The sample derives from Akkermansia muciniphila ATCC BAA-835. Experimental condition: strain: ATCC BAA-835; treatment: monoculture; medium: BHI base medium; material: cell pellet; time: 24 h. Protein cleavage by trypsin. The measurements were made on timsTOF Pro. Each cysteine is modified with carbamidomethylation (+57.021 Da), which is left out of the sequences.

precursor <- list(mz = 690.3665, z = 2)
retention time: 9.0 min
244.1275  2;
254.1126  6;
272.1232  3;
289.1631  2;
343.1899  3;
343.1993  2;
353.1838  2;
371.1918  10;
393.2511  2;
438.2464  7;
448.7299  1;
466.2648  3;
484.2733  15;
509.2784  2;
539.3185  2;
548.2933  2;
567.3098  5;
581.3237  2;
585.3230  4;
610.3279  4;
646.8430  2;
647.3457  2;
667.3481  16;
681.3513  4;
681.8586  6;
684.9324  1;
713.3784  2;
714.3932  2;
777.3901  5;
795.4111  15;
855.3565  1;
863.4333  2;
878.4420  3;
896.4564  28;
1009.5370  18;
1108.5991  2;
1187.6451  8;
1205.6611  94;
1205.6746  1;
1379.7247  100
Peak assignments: [(438.2464, "y4+"), (509.2784, "y5+"), (610.3279, "y6+"), (667.3481, "y7+"), (795.4111, "y8+"), (896.4564, "y9+"), (448.7299, "y9++"), (1009.5370, "y10+"), (1108.5991, "y11+"), (1205.6611, "y12+"), (646.8430, "y13++"), (272.1232, "b3+"), (371.1918, "b4+"), (484.2733, "b5+"), (585.3230, "b6+"), (713.3784, "b7+"), (777.3901, "y8-H2O+"), (878.4420, "y9-H2O+"), (1187.6451, "y12-H2O+"), (254.1126, "b3-H2O+"), (353.1838, "b4-H2O+"), (466.2648, "b5-H2O+"), (567.3098, "b6-H2O+"), (244.1275, "a3+"), (681.3513, "prec-H2O++"), (681.8586, "prec-NH3++"), (1379.7247, "prec+"), (539.3185, "PVLTQ internal"), (647.3457, "y13++ isotope")]
First choice: SSPVLTQGTAGPHK
Assignment confidence: very strong
Molecular formula: C59H98N18O20; Monoisotopic mass: 1378.7205 Da; Backbone bonds with an ion: 10 of 13; Source protein: Cysteine synthase (Amuc_2014, B2UP53); Protein positions: 208-221; Species: Akkermansia muciniphila; Neutral mass: 1378.718 Da; Termini: one end was not made by the enzyme